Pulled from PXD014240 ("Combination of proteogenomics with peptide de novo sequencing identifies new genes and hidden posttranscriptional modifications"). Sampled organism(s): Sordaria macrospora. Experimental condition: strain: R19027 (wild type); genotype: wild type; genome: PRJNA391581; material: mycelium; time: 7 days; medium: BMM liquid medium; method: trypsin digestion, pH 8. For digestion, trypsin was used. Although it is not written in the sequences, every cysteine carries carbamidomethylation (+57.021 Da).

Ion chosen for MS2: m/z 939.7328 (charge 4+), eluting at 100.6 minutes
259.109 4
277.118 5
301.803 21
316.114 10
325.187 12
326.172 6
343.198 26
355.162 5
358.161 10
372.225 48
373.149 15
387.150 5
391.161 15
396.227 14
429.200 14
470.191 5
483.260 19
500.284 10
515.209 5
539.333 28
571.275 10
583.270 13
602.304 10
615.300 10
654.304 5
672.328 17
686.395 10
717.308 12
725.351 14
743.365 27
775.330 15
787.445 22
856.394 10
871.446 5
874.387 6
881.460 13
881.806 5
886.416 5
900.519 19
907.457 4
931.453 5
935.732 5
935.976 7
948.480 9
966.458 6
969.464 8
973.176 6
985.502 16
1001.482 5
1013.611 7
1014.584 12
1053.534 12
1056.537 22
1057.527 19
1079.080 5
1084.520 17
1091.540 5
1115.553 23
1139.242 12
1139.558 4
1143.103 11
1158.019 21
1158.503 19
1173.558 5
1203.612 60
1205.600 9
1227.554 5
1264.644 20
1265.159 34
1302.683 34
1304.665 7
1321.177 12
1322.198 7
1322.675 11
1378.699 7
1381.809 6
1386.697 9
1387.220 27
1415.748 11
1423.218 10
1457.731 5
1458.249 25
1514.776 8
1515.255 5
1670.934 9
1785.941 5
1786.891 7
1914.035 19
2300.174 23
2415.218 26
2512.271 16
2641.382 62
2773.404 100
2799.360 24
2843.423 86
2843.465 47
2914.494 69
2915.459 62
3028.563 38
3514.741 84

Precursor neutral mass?
3754.902 Da. Working: subtract the proton mass 1.00728 from the m/z, then multiply by 4.

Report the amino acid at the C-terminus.
Lysine, written K.

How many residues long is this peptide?
It has 35 residues.

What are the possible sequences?
LQTAADELAAMLNEEELKDAALLVFANKQDQPGAK (0.99)

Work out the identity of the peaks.
- internal-ADE, 316.11
- b3-H2O+, 325.19
- b3-NH3+, 326.17
- b3+, 343.20
- internal-DEL, 358.16
- y4+, 372.23
- internal-AADE, 387.15
- b4-H2O+, 396.23
- y5-NH3+, 483.26
- y5+, 500.28
- b6-NH3+, 583.27
- y11++, 602.30
- y6+, 615.30
- y7-H2O+, 725.35
- y7+, 743.37
- y8+, 871.45
- y26+++, 948.48
- y9+, 985.50
- y10+, 1056.54
- b11+, 1115.55
- y21++, 1143.10
- y11+, 1203.61
- y23++, 1264.64
- y12+, 1302.68
- y24++, 1321.18
- y25++, 1386.70
- y13+, 1415.75
- y27++, 1457.73
- y16+, 1670.93
- y17+, 1785.94
- y18+, 1914.04
- y24+, 2641.38
- y26+, 2843.47
- y27+, 2914.49
- y33+, 3514.74

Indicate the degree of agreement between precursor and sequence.
Since the calculated m/z is 939.7345, the error works out to -1.8 ppm.